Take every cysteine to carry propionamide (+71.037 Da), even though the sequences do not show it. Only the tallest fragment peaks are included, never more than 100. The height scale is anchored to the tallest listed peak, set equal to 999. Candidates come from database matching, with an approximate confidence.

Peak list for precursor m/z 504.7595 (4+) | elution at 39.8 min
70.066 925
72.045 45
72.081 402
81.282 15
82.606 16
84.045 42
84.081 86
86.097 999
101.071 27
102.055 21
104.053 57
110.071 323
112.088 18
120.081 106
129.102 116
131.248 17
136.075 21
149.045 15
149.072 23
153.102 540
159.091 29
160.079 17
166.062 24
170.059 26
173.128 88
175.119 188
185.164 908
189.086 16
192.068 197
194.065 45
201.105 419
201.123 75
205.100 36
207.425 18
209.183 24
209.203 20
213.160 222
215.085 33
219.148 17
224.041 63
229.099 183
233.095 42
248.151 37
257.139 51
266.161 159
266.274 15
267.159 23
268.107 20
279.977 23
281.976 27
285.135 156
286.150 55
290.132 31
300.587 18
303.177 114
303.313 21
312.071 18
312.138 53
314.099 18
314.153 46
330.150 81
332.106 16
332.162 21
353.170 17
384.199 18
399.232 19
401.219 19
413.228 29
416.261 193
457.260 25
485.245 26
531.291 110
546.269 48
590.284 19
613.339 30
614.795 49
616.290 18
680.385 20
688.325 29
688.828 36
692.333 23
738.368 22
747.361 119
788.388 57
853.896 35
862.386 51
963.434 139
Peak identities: 175.119 (y1 +R) | 303.177 (y2 +Q) | 416.261 (y3 +L) | 531.291 (y4 +D) | 747.361 (y6 +SE) | 862.386 (y7 +D) | 963.434 (y8 +T) | 546.269 (y9 2+ +K) | 614.795 (y10 2+ +H) | 688.325 (y11 2+ +F) | 788.388 (y13 2+ +TV) | 213.160 (b2 +LV) | 286.150 (y2-NH3) | 399.232 (y3-NH3) | 257.139 (y4-H2O 2+) | 185.164 (a2) | 173.128 (int TV-CO) | 201.105 (int PM-CO) | 201.123 (int TV) | 205.100 (int MT-CO) | 215.085 (int MT-H2O) | 229.099 (int PM) | 233.095 (int MT) | 266.161 (int HK) | 285.135 (int FH) | 312.138 (int PMT-H2O) | 314.099 (int DSE-H2O) | 314.153 (int MTV-H2O) | 330.150 (int PMT) | 332.106 (int DSE) | 332.162 (int MTV) | 384.199 (int VFH) | 413.228 (int FHK) | 70.066 (immonium P) | 72.081 (immonium V) | 84.045 (immonium E-H2O) | 84.081 (immonium K-NH3) | 86.097 (immonium L/I) | 101.071 (immonium Q) | 102.055 (immonium E) | 104.053 (immonium M) | 110.071 (immonium H) | 112.088 (immonium R-NH3) | 120.081 (immonium F) | 688.828 (y11 2+ M+1)
Proposed peptide: LVPMTVFHKTDSEDLQR
How sure: 0.99
Elemental formula: C88H142N24O28S | Theoretical neutral mass: 2015.0146 Da | Error: -2.8 ppm | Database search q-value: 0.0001 | Protein: Prolyl endopeptidase-like (Prepl, Q8C167) | Observed mass: 2015.009 Da | Stretches of unproven order: L1-V2, P3-M4, T5-V6, S12-E13

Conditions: Taxonomy: Mus musculus. The digesting enzyme was trypsin.